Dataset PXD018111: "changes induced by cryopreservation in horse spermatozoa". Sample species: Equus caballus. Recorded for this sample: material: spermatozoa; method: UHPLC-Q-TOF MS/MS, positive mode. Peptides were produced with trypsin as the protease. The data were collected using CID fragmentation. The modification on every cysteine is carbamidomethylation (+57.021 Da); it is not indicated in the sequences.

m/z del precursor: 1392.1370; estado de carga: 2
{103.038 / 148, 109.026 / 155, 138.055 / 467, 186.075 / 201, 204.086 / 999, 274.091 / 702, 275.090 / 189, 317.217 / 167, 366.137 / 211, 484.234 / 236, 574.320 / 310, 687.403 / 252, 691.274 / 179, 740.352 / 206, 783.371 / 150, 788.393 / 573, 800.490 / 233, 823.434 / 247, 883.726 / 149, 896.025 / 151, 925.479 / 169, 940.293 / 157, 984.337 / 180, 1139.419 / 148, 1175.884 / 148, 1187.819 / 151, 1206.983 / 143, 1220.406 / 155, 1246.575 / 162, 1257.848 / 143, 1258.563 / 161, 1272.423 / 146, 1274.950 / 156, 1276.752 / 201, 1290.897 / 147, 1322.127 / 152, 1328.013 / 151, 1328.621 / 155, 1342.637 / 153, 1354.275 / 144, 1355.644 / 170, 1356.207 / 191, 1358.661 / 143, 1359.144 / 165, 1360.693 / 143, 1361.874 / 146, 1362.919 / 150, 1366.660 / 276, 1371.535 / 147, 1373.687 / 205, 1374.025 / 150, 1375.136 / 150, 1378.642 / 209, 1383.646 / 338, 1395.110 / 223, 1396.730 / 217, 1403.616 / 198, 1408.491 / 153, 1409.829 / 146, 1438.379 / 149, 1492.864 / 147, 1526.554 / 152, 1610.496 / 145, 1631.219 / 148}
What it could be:
#1 EYNTNSCDQNLNQCLELIEQVAK (prob. 60%)
Observed mass: 2782.259 Da
Assigned peaks:
{103.038 / 148 (?), 109.026 / 155 (?), 138.055 / 467 (?), 186.075 / 201 (?), 204.086 / 999 (?), 274.091 / 702 (?), 275.090 / 189 (?), 317.217 / 167 (y(3)), 366.137 / 211 (?), 484.234 / 236 (?), 574.320 / 310 (y(5)), 687.403 / 252 (y(6)), 691.274 / 179 (b(6)-H2O), 740.352 / 206 (?), 783.371 / 150 (?), 788.393 / 573 (?), 800.490 / 233 (y(7)), 823.434 / 247 (?), 883.726 / 149 (?), 896.025 / 151 (?), 925.479 / 169 (?), 940.293 / 157 (?), 984.337 / 180 (b(8)), 1139.419 / 148 (?), 1175.884 / 148 (?), 1187.819 / 151 (?), 1206.983 / 143 (?), 1220.406 / 155 (?), 1246.575 / 162 (?), 1257.848 / 143 (?), 1258.563 / 161 (?), 1272.423 / 146 (?), 1274.950 / 156 (?), 1276.752 / 201 (?), 1290.897 / 147 (?), 1322.127 / 152 (?), 1328.013 / 151 (?), 1328.621 / 155 (?), 1342.637 / 153 (?), 1354.275 / 144 (?), 1355.644 / 170 (?), 1356.207 / 191 (?), 1358.661 / 143 (?), 1359.144 / 165 (?), 1360.693 / 143 (?), 1361.874 / 146 (?), 1362.919 / 150 (?), 1366.660 / 276 (?), 1371.535 / 147 (?), 1373.687 / 205 (?), 1374.025 / 150 (?), 1375.136 / 150 (?), 1378.642 / 209 (?), 1383.646 / 338 (?), 1395.110 / 223 (?), 1396.730 / 217 (?), 1403.616 / 198 (?), 1408.491 / 153 (?), 1409.829 / 146 (?), 1438.379 / 149 (?), 1492.864 / 147 (?), 1526.554 / 152 (?), 1610.496 / 145 (?), 1631.219 / 148 (?)}